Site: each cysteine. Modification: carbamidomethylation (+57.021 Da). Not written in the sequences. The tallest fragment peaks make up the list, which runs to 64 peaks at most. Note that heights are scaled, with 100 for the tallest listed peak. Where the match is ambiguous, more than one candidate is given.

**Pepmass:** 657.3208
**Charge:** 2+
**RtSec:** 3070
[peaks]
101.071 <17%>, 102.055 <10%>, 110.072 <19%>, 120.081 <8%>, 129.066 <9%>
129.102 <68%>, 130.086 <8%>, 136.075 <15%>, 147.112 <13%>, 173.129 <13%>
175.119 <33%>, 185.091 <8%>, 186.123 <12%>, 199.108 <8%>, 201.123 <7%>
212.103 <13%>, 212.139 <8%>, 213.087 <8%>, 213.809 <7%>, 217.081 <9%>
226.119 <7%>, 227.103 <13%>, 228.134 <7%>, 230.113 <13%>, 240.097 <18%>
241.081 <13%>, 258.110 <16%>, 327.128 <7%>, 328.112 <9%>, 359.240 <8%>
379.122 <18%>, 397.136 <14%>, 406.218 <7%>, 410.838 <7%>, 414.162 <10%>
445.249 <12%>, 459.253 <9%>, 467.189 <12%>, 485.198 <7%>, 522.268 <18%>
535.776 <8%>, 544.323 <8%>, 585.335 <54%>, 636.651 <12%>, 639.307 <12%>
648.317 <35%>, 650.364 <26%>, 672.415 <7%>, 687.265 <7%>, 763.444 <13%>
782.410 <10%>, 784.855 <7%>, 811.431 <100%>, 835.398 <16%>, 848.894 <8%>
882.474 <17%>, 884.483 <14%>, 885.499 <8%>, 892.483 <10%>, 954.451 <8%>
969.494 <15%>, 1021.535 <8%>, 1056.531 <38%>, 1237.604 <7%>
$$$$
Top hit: QESSAPEPEALR
Est. probability: 99%
PTMs: none
Error: +0.9 ppm
Backbone bonds with an ion: 7 of 11
From protein: Uncharacterized protein (DPMN_073948, A0A9D4BMU9)
Stretches of unproven order: Q1-E2, P6-E7, P8-E9, A10-L11
Assigned peaks:
811.43  y7
585.34  y5
1056.53  y10
648.32  precursor-H2O++
175.12  y1
240.10  b2-H2O
882.47  y8
101.07  a1
258.11  b2
969.49  y9
241.08  b2-NH3
227.10  internal-PE
230.11  a2
102.06  imm E
414.16  b4-H2O
217.08  internal-ES
328.11  b3-NH3
199.11  internal-PE-CO
359.24  y3
485.20  b5-H2O
327.13  b3-H2O
406.22  y7++

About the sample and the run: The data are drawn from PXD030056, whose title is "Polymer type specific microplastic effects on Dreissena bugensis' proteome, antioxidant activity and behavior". organism=Dreissena rostriformis bugensis. Sample conditions: material: digestive gland. Digestion was done with trypsin. Source instrument: Q Exactive HF-X.